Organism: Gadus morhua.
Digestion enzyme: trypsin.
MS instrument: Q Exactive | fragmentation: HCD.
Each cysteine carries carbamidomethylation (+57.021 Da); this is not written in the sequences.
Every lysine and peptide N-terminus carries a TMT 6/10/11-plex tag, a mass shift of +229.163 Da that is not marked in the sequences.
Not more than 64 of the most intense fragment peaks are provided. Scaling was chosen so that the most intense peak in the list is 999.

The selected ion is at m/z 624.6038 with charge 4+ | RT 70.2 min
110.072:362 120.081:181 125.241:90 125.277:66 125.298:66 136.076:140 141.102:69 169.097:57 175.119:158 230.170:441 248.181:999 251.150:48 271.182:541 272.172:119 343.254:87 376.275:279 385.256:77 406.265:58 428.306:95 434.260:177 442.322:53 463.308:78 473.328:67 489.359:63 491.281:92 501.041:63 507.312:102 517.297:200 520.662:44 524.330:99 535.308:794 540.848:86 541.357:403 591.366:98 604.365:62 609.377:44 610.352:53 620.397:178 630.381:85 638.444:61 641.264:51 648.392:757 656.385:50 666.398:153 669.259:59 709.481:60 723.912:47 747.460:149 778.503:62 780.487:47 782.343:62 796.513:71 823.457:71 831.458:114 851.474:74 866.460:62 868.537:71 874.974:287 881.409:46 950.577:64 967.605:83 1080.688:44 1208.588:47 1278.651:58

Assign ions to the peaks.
[(175.119, "y1 +R"), (272.172, "y2 +P"), (541.357, "y4 +LR"), (271.182, "y4^2"), (656.385, "y5 +D"), (868.537, "y7 +LV"), (967.605, "y8 +V"), (1080.688, "y9 +L"), (540.848, "y9^2"), (609.377, "y10^2 +H"), (666.398, "y11^2 +N"), (723.912, "y12^2 +D"), (831.458, "y15^2 +GGT"), (874.974, "y16^2 +S"), (434.260, "b2 +GF"), (535.308, "b3 +T"), (648.392, "b4 +L"), (747.460, "b5 +V"), (1278.651, "b11"), (524.330, "y4-NH3"), (950.577, "y8-NH3"), (866.460, "y16-NH3^2"), (517.297, "b3-H2O"), (630.381, "b4-H2O"), (406.265, "a2"), (507.312, "a3"), (620.397, "a4"), (251.150, "int(HL)"), (110.072, "imm. H"), (120.081, "imm. F"), (230.170, "whole tag")]

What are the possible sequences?
GFTLVSGGTDNHLVLVDLRPR
Confidence: 0.99
Likely co-fragmented peptide: VVPIASLNPYQSK/3 at m/z 625.38, with y1 376.275, b2 428.306, y2 463.308, y3 591.366, b4 638.444, b5 709.481, b6 796.513